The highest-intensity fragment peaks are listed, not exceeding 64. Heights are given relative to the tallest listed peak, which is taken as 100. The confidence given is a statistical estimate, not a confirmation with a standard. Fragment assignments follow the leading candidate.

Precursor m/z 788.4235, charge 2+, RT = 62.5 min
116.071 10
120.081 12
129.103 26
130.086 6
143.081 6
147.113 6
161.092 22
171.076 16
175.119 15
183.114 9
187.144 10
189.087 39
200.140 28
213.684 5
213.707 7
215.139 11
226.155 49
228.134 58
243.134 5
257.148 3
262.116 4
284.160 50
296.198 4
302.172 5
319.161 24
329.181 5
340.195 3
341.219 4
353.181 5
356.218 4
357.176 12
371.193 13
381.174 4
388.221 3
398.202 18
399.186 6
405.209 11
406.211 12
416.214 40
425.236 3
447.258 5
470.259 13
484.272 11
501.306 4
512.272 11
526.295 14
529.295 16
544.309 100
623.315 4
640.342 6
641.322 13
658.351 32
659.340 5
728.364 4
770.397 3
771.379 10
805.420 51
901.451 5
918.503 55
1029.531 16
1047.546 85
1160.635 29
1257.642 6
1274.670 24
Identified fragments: y1 +K (147.113); y3 +GD (319.161); y4 +K (447.258); y5 +P (544.309); y7 +FN (805.420); y9 +EI (1047.546); y10 +I (1160.635); y11 +N (1274.670); b2 +ST (189.087); b3 +L (302.172); b4 +N (416.214); b5 +I (529.295); b6 +E (658.351); b8 +IF (918.503); y1-H2O (129.103); y1-NH3 (130.086); y5-H2O (526.295); y9-H2O (1029.531); y11-NH3 (1257.642); b2-H2O (171.076); b3-H2O (284.160); b4-H2O (398.202); b4-NH3 (399.186); b5-NH3 (512.272); b6-NH3 (641.322); a2 (161.092); a4 (388.221); a5 (501.306); internal TL-CO (187.144); internal LN-CO (200.140); internal TL (215.139); internal PK (226.155); internal LN (228.134); internal IE (243.134); internal TLN (329.181); internal NPK (340.195); internal LNI (341.219); internal IEI (356.218); internal NIE (357.176); internal LNIE (470.259); imm. F (120.081)
Leading candidate: STLNIEIFNPKGDK
Assignment confidence: almost certain
Formula: C70H114N18O23
Calculated mass: 1574.8304 Da
Precursor mass error: +1.3 ppm
Share of listed intensity explained: 85%
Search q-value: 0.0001
Protein match: Uncharacterized protein (DPMN_108715, A0A9D4K9F4)
Location: 197-210
Precursor neutral mass: 1574.832 Da

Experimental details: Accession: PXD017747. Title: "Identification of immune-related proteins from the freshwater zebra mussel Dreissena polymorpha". The sample was prepared from Dreissena polymorpha. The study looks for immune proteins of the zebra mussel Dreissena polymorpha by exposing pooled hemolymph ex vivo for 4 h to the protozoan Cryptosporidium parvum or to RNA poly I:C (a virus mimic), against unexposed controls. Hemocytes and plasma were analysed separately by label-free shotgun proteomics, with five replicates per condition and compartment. Digestion enzyme: trypsin. Instrument | Q Exactive HF.